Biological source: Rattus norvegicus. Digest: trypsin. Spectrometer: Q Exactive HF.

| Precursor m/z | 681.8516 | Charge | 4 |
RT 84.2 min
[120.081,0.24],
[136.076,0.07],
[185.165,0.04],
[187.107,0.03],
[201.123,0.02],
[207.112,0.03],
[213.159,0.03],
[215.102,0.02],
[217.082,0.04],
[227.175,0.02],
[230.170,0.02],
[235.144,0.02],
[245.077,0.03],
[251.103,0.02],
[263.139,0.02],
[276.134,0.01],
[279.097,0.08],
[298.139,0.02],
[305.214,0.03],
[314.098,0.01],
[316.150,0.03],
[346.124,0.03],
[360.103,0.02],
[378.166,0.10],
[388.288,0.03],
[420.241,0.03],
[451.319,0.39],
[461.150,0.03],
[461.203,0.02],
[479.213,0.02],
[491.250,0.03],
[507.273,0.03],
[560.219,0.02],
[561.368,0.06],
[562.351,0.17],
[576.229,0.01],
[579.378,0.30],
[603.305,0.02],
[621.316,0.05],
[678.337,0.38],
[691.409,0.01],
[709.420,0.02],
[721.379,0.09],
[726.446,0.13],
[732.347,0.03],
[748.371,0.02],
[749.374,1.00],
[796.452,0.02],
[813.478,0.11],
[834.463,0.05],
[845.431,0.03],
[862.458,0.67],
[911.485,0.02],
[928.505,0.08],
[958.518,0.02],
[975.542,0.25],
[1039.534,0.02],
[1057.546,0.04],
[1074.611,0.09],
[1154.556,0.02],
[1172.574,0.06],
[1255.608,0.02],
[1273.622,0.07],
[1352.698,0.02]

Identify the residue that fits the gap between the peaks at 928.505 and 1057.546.
It works out to 129.041, which fits glutamate (E) (residue mass 129.043).

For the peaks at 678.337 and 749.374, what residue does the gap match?
The observed gap, 71.037, agrees with the residue mass of alanine (A), 71.037.

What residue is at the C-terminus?
It is lysine (K).

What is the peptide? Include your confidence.
(+304.21)-DSNGAILVYDVTDEDSFQK(+304.21)
How sure: 99%

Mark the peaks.
451.319 y1 +K(+304.21) | 579.378 y2 +Q | 726.446 y3 +F | 813.478 y4 +S | 928.505 y5 +D | 1057.546 y6 +E | 1172.574 y7 +D | 1273.622 y8 +T | 420.241 b1 +(+304.21)-D | 507.273 b2 +S | 621.316 b3 +N | 678.337 b4 +G | 749.374 b5 +A | 862.458 b6 +I | 975.542 b7 +L | 1074.611 b8 +V | 1352.698 b10 +YD | 561.368 y2-18 | 562.351 y2-17 | 709.420 y3-17 | 796.452 y4-17 | 911.485 y5-17 | 1039.534 y6-18 | 1154.556 y7-18 | 1255.608 y8-18 | 603.305 b3-18 | 732.347 b5-17 | 845.431 b6-17 | 958.518 b7-17 | 721.379 a5 | 834.463 a6 | 185.165 int(LV-28) | 187.107 int(DV-28) | 201.123 int(VT) | 213.159 int(LV) | 215.102 int(DV) | 217.082 int(TD) | 227.175 int(IL) | 235.144 int(VY-28) | 245.077 int(DE) | 251.103 int(YD-28) | 263.139 int(VY) | 276.134 int(FQ) | 279.097 int(YD) | 298.139 int(DVT-18) | 316.150 int(DVT) | 346.124 int(TDE) | 360.103 int(DED) | 378.166 int(VYD) | 461.150 int(TDED) | 479.213 int(YDVT) | 491.250 int(LVYD) | 120.081 Imm-F | 136.076 Imm-Y | 305.214 cleaved tag

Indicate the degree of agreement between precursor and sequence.
Error -0.5 ppm vs. calculated m/z 681.8520.